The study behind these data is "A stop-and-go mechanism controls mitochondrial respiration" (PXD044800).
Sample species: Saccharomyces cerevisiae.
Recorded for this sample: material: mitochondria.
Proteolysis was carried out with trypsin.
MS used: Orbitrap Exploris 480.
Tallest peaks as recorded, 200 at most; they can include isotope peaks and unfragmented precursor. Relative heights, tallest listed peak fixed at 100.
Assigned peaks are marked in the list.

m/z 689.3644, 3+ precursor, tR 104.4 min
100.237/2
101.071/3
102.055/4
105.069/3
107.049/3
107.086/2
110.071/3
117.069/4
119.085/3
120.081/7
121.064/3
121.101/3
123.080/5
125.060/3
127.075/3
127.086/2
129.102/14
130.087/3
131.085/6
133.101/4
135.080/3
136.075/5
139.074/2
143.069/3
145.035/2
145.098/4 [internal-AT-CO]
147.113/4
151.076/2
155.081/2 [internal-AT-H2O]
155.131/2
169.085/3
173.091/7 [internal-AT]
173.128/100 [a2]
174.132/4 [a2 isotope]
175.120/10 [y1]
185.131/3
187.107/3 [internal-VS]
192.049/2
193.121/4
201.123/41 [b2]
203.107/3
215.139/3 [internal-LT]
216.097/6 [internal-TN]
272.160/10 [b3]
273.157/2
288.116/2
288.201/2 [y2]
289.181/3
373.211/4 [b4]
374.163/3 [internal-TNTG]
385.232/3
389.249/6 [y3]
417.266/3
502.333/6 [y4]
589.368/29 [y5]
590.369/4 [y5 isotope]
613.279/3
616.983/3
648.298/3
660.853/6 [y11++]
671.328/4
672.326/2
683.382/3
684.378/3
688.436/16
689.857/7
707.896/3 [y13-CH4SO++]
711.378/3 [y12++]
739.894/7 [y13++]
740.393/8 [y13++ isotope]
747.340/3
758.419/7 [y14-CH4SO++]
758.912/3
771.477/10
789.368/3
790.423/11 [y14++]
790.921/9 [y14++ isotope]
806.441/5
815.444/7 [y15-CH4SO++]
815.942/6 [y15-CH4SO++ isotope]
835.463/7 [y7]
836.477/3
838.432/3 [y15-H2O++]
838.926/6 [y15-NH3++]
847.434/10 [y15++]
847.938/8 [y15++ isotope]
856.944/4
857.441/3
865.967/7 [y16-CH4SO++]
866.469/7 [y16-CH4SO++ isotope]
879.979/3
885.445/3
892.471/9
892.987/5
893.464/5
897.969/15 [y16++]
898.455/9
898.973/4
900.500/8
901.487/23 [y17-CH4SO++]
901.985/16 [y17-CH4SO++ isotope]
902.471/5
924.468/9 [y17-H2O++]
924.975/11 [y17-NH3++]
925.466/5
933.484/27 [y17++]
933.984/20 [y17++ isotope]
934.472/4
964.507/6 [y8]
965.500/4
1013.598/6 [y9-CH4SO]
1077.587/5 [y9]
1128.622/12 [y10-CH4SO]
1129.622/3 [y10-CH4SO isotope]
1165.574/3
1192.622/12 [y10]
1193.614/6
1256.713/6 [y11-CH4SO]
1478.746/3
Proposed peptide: SIATNTGTKDLQ(deam)M(ox)VSLTLR - almost certain
Mass error: -0.6 ppm; Intensity explained: 65%; Protein match: Prohibitin-1 (PHB1, P40961); Protein's organism: Saccharomyces cerevisiae; Precursor neutral mass: 2065.071 Da